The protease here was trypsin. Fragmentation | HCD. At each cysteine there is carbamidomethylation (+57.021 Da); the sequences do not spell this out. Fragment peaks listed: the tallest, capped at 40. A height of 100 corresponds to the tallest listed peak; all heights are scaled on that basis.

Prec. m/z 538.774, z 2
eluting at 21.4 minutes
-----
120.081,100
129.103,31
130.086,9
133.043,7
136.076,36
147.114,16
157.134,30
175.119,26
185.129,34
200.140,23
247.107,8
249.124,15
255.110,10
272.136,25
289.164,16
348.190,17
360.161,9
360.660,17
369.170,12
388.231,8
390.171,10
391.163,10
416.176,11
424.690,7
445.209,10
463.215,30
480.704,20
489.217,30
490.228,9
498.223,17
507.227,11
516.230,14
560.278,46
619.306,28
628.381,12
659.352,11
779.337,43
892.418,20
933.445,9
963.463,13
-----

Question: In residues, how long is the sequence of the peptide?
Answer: Number of residues: 11.

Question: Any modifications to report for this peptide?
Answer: Yes. Reportable: deamidation on N7.

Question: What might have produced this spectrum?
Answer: IAICGVN[+0.9840]GSGK
Match confidence: 99%

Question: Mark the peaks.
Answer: y1-H2O 129.103; y1-NH3 130.086; imm. C(cam) 133.043; y1 147.114; a2 157.134; b2 185.129; y4 348.190; y8²⁺ 390.171; y5-H2O 445.209; y5 463.215; y7 619.306; y8 779.337; y9 892.418; y10 963.463

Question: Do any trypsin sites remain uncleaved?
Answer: Missed cleavages: none.